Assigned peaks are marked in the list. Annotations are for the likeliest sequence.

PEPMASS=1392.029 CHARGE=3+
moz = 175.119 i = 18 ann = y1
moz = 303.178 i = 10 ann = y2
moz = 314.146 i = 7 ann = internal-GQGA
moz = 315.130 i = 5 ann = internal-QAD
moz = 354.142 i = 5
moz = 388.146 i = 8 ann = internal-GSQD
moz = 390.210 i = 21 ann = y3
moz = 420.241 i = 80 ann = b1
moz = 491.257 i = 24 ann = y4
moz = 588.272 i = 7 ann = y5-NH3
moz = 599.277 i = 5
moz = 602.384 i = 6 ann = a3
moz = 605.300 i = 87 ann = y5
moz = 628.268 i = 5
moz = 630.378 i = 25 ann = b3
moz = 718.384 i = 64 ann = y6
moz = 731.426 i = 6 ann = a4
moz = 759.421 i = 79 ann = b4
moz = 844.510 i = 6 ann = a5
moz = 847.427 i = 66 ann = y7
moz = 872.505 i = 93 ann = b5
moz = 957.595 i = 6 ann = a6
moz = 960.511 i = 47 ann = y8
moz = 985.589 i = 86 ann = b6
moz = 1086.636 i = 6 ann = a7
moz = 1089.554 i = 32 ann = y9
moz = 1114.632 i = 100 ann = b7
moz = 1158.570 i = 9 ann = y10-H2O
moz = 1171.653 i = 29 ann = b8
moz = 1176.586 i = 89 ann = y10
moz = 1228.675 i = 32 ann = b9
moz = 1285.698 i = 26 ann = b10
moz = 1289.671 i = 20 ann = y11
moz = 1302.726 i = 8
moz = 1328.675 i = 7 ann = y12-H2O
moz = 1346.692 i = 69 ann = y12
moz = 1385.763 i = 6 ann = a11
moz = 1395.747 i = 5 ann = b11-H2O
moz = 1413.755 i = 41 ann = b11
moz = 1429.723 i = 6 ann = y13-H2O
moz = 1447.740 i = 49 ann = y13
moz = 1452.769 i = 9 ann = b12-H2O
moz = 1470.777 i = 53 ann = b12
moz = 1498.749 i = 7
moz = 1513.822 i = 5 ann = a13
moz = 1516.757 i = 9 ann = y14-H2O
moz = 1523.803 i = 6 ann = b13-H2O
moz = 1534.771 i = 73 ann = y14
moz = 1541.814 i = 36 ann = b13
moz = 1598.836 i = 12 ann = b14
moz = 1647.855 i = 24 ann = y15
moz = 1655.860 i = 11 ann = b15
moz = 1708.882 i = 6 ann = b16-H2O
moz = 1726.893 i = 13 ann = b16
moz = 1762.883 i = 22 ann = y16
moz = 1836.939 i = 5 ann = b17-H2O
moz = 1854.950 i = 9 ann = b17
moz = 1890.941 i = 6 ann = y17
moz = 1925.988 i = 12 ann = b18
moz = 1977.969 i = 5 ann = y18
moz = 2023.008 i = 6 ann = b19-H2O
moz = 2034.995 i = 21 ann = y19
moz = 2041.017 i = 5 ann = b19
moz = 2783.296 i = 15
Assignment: [TMTpro]-DPLELLEGGGQGAGGAQADVGSQDLSTGLSELEINTSQR (0.99)
Chemical formula: C167[13C]7H286N48[15N]2O68
Monoisotopic mass: 4173.0634 Da
Matched intensity: 97%
Cleavages seen: 37 of 38
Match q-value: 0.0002
From protein: Protein phosphatase 1F (Ppm1f, Q9WVR7)
Location: 411-449
Taxon: Rattus norvegicus

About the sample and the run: Sample from Rattus norvegicus. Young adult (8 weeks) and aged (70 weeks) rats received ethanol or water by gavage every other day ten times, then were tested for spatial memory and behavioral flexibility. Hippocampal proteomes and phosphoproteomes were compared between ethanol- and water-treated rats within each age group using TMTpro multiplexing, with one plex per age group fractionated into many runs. Sample details: material: hippocampus; time: young adult (8 weeks old at start); tmt mix: ethanol gavage and water gavage rats; fraction: 14. For digestion, trypsin was used. Spectrometer: Q Exactive HF.